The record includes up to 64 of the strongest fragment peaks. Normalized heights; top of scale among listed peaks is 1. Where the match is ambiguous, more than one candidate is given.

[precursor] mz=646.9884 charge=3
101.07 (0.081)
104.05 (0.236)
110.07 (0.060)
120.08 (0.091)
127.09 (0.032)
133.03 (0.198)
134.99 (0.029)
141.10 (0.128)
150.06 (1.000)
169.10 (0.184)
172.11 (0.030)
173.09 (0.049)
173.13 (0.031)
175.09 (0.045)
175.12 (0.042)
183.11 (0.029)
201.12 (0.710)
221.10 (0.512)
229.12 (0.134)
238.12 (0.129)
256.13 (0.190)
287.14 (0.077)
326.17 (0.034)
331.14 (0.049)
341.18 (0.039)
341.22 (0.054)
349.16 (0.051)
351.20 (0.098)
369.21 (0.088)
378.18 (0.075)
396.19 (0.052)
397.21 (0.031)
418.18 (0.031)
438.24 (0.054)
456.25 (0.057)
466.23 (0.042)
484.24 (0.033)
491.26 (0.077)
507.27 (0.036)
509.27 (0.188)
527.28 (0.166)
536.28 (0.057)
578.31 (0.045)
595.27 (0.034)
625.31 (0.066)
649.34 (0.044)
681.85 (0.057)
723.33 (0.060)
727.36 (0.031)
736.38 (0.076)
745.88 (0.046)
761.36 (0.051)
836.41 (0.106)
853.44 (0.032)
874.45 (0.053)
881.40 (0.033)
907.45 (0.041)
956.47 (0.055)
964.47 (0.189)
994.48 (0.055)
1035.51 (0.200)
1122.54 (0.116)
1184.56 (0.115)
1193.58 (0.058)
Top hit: DLPASLSAPMSAAHQLQAM [99%]
Modifications: none
Molecular formula: C82H135N23O27S2
Theoretical neutral mass: 1937.9339 Da
Share of listed intensity explained: 61%
Backbone bonds with an ion: 10 of 18
Interpreted peaks: 150.06 (y1+ +M), 221.10 (y2+ +A), 349.16 (y3+ +Q), 727.36 (y6+ +HQL), 956.47 (y9+ +SAA), 1184.56 (y11+ +PM), 229.12 (b2+ +DL), 326.17 (b3+ +P), 397.21 (b4+ +A), 484.24 (b5+ +S), 331.14 (y3-H2O+), 466.23 (b5-H2O+), 201.12 (a2+), 369.21 (a4+), 456.25 (a5+), 141.10 (PA-CO internal), 169.10 (PA internal), 238.12 (PAS-H2O internal), 256.13 (PAS internal), 507.27 (HQLQ internal), 527.28 (PASLSA internal), 595.27 (PMSAAH internal), 101.07 (imm(Q)), 104.05 (imm(M)), 110.07 (imm(H))

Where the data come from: The sample is from Homo sapiens. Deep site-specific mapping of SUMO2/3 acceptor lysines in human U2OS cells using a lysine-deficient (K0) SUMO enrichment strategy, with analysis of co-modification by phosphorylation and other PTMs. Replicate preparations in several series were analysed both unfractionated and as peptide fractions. Recorded for this sample: strain: U2OS; material: cells; method: Q Exactive HF; fraction: F2. The data were collected using HCD fragmentation.